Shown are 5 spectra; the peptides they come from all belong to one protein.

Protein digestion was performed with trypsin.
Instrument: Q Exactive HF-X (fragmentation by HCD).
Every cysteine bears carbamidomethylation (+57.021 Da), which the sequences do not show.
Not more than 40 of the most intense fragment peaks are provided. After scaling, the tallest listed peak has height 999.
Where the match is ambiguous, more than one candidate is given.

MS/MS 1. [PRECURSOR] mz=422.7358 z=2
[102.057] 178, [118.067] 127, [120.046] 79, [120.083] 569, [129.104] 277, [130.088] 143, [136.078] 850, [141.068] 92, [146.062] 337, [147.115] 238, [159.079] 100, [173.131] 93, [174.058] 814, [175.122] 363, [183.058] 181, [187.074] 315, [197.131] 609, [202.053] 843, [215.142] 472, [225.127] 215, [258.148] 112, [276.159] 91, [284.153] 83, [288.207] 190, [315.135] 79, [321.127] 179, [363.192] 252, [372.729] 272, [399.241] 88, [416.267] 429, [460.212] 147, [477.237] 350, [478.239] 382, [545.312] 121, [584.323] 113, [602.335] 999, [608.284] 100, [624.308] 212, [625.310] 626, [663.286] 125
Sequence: ELGEQIR [0.99]
Peak labels: a1 (102.06); y1 (175.12); a2 (215.14); b2-H2O (225.13); y2 (288.21); internal-GEQ (315.14); y3-NH3 (399.24); y3 (416.27); y4 (545.31); y5-H2O (584.32); y5 (602.34)

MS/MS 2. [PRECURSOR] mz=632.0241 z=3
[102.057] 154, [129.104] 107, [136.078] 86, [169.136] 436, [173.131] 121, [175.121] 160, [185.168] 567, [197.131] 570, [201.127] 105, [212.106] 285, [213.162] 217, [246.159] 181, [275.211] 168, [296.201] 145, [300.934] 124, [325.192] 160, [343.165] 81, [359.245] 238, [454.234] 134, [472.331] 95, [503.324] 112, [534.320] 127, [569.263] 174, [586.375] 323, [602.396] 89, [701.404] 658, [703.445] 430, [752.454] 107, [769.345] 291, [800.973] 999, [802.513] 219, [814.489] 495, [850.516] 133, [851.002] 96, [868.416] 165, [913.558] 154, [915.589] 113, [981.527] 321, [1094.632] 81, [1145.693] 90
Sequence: IVPNIEDAEVLDNLLAR [0.99]
Peak labels: imm E (102.06); y1 (175.12); a2 (185.17); b2 (213.16); y2 (246.16); internal-PNI (325.19); internal-LDN (343.17); y3 (359.25); internal-PNIE (454.23); y4 (472.33); internal-PNIED (569.26); y5 (586.38); y6 (701.40); y7 (814.49); y8 (913.56)
Probably mixed in: VPVPTGSLTELVTVLDKK, 3+, precursor 632.72. Ions: b2 (197.13); y2 (275.21); b3 (296.20); y4 (503.32); y5 (602.40); y6 (703.45); y7 (802.51); y10 (1145.69)

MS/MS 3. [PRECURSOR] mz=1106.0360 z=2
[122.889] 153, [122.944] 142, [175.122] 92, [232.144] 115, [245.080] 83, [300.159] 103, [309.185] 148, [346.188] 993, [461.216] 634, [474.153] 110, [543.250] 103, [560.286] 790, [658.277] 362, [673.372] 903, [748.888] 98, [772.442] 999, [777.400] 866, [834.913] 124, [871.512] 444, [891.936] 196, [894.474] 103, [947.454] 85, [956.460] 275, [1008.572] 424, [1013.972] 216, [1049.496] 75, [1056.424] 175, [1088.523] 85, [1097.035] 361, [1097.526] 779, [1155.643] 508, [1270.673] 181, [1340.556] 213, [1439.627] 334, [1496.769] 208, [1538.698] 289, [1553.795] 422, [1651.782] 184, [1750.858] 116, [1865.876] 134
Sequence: LADENDGPEDFHVVIVDNGR [0.99]
Peak labels: y1 (175.12); y2 (232.14); internal-DE (245.08); b3 (300.16); y3 (346.19); y4 (461.22); internal-DEND (474.15); b5 (543.25); y5 (560.29); b6 (658.28); y6 (673.37); y13(2+) (748.89); y7 (772.44); y14(2+) (777.40); y15(2+) (834.91); y8 (871.51); y16(2+) (891.94); y17-H2O(2+) (947.45); y17(2+) (956.46); y9 (1008.57); y18(2+) (1013.97); y19(2+) (1049.50); b10 (1056.42); parent-H2O(2+) (1097.04); parent-NH3(2+) (1097.53); y10 (1155.64); y11 (1270.67); b12 (1340.56); b13 (1439.63); y13 (1496.77); b14 (1538.70); y14 (1553.80); b15 (1651.78); b16 (1750.86); b17 (1865.88)

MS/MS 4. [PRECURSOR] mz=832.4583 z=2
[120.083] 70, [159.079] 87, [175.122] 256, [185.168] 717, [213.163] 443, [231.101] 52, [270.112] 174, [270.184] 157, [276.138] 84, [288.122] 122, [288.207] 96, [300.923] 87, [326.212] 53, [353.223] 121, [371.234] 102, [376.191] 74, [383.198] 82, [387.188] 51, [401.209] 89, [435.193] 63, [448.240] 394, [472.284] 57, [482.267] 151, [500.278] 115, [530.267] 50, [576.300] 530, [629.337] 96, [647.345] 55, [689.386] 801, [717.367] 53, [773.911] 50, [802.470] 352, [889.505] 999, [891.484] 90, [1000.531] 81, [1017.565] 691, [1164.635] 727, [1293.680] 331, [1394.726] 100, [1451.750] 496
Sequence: VLGTEFQSILQCIR [0.99]
Peak labels: imm F (120.08); internal-GT (159.08); y1 (175.12); a2 (185.17); b2 (213.16); internal-TE (231.10); internal-GTE-H2O (270.11); b3 (270.18); internal-FQ (276.14); internal-GTE (288.12); y2 (288.21); b4-H2O (353.22); b4 (371.23); internal-LGTE (401.21); internal-GTEF (435.19); y3 (448.24); a5 (472.28); b5-H2O (482.27); b5 (500.28); y4 (576.30); b6-H2O (629.34); b6 (647.35); y5 (689.39); y12-H2O(2+) (717.37); y13-H2O(2+) (773.91); y6 (802.47); y7 (889.51); y8-NH3 (1000.53); y8 (1017.57); y9 (1164.64); y10 (1293.68); y11 (1394.73); y12 (1451.75)

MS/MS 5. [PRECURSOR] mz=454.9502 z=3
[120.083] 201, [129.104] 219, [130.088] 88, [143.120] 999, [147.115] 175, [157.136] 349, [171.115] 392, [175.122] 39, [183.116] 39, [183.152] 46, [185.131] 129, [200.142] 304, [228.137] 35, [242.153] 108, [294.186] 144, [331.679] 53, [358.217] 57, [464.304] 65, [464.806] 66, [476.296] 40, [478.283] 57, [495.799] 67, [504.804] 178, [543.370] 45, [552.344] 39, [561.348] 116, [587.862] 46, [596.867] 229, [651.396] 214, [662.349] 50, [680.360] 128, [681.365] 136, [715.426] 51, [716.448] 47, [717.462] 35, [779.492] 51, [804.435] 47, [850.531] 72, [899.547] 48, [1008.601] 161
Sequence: AVALGTAKPFLFK [0.99]
Peak labels: imm F (120.08); y1-H2O (129.10); y1-NH3 (130.09); a2 (143.12); y1 (147.12); internal-AL-CO (157.14); b2 (171.12); internal-AL (185.13); internal-AK (200.14); b3 (242.15); y2 (294.19); internal-PFL (358.22); y8(2+) (476.30); y9-H2O(2+) (495.80); y9(2+) (504.80); y10-H2O(2+) (552.34); y10(2+) (561.35); y11-H2O(2+) (587.86); y11(2+) (596.87); y5 (651.40); y6 (779.49); y7 (850.53); y9 (1008.60)

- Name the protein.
  Component of an iron-sulfur oxidase (lutB, A0A1D2KNF7, Brochothrix thermosphacta).

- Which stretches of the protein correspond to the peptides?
  ELGEQIR (53-59), IVPNIEDAEVLDNLLAR (246-262), LADENDGPEDFHVVIVDNGR (280-299), VLGTEFQSILQCIR (302-315), AVALGTAKPFLFK (407-419).

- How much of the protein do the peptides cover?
  14% of the protein: 71 of 494 residues.